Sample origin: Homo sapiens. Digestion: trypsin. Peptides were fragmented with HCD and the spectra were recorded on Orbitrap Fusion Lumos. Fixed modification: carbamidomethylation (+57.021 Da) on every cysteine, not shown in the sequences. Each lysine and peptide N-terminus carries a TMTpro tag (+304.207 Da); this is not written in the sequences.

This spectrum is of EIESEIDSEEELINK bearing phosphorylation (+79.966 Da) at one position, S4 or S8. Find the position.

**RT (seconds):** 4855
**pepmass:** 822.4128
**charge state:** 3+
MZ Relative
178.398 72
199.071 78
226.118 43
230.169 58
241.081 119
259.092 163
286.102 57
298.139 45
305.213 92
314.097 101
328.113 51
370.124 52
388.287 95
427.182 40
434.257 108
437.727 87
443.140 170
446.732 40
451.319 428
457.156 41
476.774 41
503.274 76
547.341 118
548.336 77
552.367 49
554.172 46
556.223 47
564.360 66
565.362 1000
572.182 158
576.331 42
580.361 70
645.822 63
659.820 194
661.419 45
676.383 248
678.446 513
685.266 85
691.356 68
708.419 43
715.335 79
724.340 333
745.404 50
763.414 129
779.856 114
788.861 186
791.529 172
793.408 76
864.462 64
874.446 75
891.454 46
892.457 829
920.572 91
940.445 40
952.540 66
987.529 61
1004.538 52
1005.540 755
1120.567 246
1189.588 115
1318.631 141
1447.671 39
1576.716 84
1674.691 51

S8 bears the modification, and the peptide is EIESEIDS[+79.9663]EEELINK. Placement on S8 fits b5 at 892.457, b6 at 1005.540 and b7 at 1120.567; placement on S4 does not.

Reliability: almost certain, 99%
Annotation:
mz,ion
241.081,internal EE-H2O
259.092,internal EE
305.213,tag ion
434.257,b1
451.319,y1
547.341,b2
548.336,y2-NH3
565.362,y2
661.419,y3-NH3
676.383,b3
678.446,y3
745.404,b4-H2O
763.414,b4
791.529,y4
864.462,a5
874.446,b5-H2O
892.457,b5
920.572,y5
987.529,b6-H2O
1005.540,b6
1120.567,b7
1189.588,b8-H3PO4
1318.631,b9-H3PO4
1447.671,b10-H3PO4
1576.716,b11-H3PO4
1674.691,b11